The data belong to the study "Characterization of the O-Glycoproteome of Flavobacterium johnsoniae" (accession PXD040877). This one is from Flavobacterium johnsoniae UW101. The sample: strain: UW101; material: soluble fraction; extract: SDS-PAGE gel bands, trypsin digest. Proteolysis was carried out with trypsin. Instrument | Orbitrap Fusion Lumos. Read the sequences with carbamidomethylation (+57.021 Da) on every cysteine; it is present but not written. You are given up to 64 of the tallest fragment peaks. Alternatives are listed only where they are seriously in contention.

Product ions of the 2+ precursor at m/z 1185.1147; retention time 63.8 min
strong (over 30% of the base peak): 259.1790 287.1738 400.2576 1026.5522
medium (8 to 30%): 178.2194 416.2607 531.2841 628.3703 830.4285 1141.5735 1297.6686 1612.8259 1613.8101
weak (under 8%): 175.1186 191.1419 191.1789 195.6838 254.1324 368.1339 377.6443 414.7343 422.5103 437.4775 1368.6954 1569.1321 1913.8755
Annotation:
175.1186	y1
416.2607	y3
531.2841	y4
830.4285	y7
1026.5522	y9
1141.5735	y10
1297.6686	y12
1368.6954	y13
1612.8259	y15
287.1738	b2
400.2576	b3
628.3703	b5
259.1790	a2
Peptide call: (+26.02)-FILLDEPFAGVDPVAVEDIQR
Conf.: fairly high, 90%
Theoretical neutral mass: 2368.2315 Da | Protein match: ABC transporter related (Fjoh_0285, A5FN91) | Protein positions: 156-176